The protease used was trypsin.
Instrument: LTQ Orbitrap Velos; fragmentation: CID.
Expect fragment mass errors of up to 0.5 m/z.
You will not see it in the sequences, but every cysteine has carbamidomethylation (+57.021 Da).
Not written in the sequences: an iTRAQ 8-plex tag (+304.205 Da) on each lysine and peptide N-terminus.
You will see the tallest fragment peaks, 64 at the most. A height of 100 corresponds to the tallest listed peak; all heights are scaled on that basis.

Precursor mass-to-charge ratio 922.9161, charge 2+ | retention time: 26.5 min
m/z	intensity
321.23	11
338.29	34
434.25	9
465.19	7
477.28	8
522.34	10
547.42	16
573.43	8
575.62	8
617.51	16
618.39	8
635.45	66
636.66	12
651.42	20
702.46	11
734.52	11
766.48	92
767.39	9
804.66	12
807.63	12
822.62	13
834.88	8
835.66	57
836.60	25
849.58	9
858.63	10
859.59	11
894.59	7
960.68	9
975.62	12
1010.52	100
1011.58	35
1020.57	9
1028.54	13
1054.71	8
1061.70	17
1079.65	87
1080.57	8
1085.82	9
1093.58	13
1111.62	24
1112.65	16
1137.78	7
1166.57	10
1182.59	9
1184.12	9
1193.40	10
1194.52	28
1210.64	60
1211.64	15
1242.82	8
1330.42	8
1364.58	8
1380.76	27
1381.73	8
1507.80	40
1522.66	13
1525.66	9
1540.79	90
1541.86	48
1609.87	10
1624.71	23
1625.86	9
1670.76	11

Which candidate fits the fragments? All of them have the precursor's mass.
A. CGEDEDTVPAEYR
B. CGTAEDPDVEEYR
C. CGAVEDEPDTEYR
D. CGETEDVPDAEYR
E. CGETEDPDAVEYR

Answer: A (CGEDEDTVPAEYR). Series b and y, matched ions: 16 for A, 6 for B, 6 for C, 11 for D and 11 for E.

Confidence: 0.99
Explained peaks: y2-NH3 at 321.23, y2 at 338.29, b1 at 465.19, b2 at 522.34, y5-H2O at 617.51, y5 at 635.45, b3 at 651.42, y6 at 734.52, b4 at 766.48, b4 M+1 at 767.39, y7 at 835.66, y7 M+1 at 836.60, b6 at 1010.52, b6 M+1 at 1011.58, y9-H2O at 1061.70, y9 at 1079.65, y9 M+1 at 1080.57, b7-H2O at 1093.58, b7 at 1111.62, b7 M+1 at 1112.65, y10 at 1194.52, b8 at 1210.64, b8 M+1 at 1211.64, y12 at 1380.76, y12 M+1 at 1381.73, b11 at 1507.80, b12 at 1670.76